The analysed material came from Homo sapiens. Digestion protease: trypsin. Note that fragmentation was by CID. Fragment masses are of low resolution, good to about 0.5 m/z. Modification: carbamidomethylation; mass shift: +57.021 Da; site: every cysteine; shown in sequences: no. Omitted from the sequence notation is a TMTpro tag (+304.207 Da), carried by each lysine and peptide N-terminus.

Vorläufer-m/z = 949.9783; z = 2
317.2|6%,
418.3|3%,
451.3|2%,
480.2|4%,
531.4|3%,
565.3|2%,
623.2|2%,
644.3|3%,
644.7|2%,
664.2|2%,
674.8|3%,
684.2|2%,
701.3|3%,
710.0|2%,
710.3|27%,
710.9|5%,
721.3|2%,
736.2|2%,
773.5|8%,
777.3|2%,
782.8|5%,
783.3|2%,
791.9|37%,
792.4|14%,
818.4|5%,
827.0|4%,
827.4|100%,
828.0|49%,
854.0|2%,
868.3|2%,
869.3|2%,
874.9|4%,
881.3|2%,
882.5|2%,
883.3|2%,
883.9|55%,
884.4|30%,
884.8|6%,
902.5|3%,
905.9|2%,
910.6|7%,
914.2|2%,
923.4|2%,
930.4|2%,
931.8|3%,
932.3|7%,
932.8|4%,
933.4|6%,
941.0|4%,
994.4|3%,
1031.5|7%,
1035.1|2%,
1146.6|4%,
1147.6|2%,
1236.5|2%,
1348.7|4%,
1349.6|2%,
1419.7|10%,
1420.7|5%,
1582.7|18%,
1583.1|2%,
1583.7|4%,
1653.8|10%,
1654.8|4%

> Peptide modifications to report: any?
The answer is no.

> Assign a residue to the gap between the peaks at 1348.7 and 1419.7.
The gap amounts to 71.0; the matching residue is alanine (A) at residue mass 71.0.

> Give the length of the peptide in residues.
14 amino acid residues.

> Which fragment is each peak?
y3 +ALN at 317.2; y4 +Y at 480.2; y8 at 868.3; b1 +L at 418.3; b2 +L at 531.4; b3 +L at 644.3; b4 +E at 773.5; b5 +E at 902.5; b6 +E at 1031.5; b7 +D at 1146.6; b9 +SD at 1348.7; b10 +A at 1419.7; b11 +Y at 1582.7; b12 +A at 1653.8; y7-17 at 736.2; b5-18 at 884.4; prec-18(2+) at 941.0; b7 13C at 1147.6; b9 13C at 1349.6; b10 13C at 1420.7; b12 13C at 1654.8

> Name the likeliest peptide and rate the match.
1. LLLEEEDSDAYALN	0.99

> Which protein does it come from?
POU domain class 2-associating factor 1 (POU2AF1, Q16633), residues 235 to 248.

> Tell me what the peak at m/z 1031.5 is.
What appears at m/z 1031.5 is b6, namely the first 6 residues (LLLEEE), charge 1+.

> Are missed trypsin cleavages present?
There are none.

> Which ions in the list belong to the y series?
y3, y4 and y8.